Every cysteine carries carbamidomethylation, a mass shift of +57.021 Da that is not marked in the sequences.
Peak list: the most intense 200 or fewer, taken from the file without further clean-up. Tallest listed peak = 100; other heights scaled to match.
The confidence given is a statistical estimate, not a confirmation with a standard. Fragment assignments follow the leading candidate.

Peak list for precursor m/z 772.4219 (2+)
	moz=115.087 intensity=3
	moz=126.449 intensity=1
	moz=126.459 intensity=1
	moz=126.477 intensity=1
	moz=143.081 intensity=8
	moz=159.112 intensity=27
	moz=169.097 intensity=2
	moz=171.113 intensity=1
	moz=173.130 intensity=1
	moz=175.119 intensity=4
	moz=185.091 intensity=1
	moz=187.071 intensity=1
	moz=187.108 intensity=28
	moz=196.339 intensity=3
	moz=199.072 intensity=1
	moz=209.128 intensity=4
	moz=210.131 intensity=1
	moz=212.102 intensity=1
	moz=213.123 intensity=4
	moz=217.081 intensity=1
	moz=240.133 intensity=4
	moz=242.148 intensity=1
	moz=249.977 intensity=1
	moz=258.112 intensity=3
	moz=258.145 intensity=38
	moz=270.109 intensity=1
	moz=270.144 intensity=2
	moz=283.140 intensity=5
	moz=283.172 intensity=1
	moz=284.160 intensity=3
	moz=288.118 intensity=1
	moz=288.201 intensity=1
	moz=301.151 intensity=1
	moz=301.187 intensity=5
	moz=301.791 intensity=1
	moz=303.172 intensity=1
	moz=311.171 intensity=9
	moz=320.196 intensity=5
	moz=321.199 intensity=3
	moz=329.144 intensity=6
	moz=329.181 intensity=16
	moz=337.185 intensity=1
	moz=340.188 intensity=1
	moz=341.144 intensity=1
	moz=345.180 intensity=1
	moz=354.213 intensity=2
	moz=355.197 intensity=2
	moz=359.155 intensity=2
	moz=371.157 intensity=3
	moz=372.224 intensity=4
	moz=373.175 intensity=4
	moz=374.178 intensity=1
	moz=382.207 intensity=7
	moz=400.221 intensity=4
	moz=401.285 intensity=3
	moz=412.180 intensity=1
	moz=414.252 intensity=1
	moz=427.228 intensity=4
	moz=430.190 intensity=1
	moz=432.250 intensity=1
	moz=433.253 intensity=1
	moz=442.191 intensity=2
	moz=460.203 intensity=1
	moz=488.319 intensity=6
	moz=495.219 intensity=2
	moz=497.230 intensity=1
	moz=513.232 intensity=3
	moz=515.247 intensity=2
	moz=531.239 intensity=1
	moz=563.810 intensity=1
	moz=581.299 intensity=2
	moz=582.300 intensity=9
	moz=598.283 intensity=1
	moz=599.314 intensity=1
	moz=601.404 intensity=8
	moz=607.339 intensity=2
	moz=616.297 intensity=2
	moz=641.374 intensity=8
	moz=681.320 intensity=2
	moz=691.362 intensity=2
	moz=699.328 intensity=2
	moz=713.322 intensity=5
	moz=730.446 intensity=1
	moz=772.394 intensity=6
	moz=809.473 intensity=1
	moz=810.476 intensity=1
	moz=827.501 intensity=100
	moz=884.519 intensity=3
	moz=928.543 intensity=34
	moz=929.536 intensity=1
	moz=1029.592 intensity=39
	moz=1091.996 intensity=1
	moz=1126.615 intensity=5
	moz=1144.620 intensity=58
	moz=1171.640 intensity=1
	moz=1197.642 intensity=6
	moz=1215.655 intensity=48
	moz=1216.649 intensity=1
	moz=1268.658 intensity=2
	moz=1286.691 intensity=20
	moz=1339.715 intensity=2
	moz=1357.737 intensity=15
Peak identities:
- int AA-CO, 115.09
- int AA, 143.08
- a2, 159.11
- b2-H2O, 169.10
- int VA, 171.11
- y1, 175.12
- int AD, 187.07
- b2, 187.11
- int DT-H2O, 199.07
- int DT, 217.08
- b3-H2O, 240.13
- int VAA, 242.15
- b3, 258.15
- int ADT-H2O, 270.11
- int ADT, 288.12
- y2, 288.20
- a4, 301.19
- b4-H2O, 311.17
- int AAAD, 329.14
- b4, 329.18
- int PEL, 340.19
- int AADT, 359.16
- a5, 372.22
- b5-H2O, 382.21
- b5, 400.22
- y3, 401.29
- y7²⁺, 414.25
- y4, 488.32
- b6-H2O, 497.23
- b6, 515.25
- y10-H2O²⁺, 563.81
- b7-H2O, 598.28
- y5, 601.40
- b7, 616.30
- b8-H2O, 699.33
- y6, 730.45
- y7, 827.50
- y8, 928.54
- y9, 1029.59
- y10-H2O, 1126.62
- y10, 1144.62
- y11-H2O, 1197.64
- y11, 1215.66
- y11 iso1, 1216.65
- y12, 1286.69
- y13-H2O, 1339.72
- y13, 1357.74
Possible peptides:
1) SVAAADTTPELSILR, 99%
PTMs: none
Elemental formula: C66H114N18O24
Theoretical neutral mass: 1542.8253 Da
Cleavages seen: 13 of 14
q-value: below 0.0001
Protein's organism: Sordaria macrospora
Residues whose order the peaks leave open: S1-V2

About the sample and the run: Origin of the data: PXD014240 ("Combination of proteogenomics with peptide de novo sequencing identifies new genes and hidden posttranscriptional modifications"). The specimen is from Sordaria macrospora. The sample: strain: R19027 (wild type); genotype: wild type; genome: PRJNA391581; material: mycelium; time: 7 days; medium: BMM liquid medium; method: trypsin digestion, pH 8. The enzyme used for digestion was trypsin.